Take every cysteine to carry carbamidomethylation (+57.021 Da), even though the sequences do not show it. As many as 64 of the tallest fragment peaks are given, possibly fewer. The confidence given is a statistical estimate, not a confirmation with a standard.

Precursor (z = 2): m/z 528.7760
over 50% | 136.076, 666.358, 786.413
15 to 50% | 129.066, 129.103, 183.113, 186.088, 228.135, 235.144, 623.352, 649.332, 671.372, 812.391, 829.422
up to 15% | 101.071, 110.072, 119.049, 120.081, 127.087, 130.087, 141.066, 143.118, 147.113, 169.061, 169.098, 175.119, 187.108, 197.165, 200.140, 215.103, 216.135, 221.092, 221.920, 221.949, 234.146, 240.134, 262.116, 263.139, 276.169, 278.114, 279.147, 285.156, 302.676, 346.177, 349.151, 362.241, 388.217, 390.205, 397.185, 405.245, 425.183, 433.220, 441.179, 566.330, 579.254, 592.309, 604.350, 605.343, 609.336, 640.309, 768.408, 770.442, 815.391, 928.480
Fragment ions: y1+ +K = 147.113; y2+ +S = 234.146; y3+ +K[Carbamyl] = 405.245; y5+ +GF = 609.336; y6+ +G = 666.358; y7+ +Y = 829.422; b2+ +GA = 129.066; b3+ +V = 228.135; y1-H2O+ = 129.103; y1-NH3+ = 130.087; y2-H2O+ = 216.135; y3-NH3+ = 388.217; y5-NH3+ = 592.309; y6-NH3+ = 649.332; y7-NH3+ = 812.391; a2+ = 101.071; a3+ = 200.140; internal YG = 221.092; internal VY-CO = 235.144; internal VY = 263.139; internal YGG = 278.114; internal YGGF = 425.183; internal GGFK[Carbamyl] = 433.220; immonium F = 120.081; immonium Y = 136.076
First choice: GAVYGGFK[Carbamyl]SK
Confidence in the match: good
Mods: carbamylation on K8
Chemical formula: C48H73N13O14
Monoisotopic mass: 1055.5400 Da
Explained intensity: 57%
Backbone bonds with an ion: 7 of 9
Protein: All-trans-retinol dehydrogenase [NAD(+)] ADH1B (ADH1B, P00325)
Protein's organism: Homo sapiens
Precursor neutral mass: 1055.537 Da
Residues the ladder does not order: G1-A2, G6-F7

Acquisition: Taxonomy: Homo sapiens. Sample conditions: material: liver tissue; method: LC-MS/MS, Q Exactive HF. Protease for the digest: trypsin. Fragmentation technique: HCD.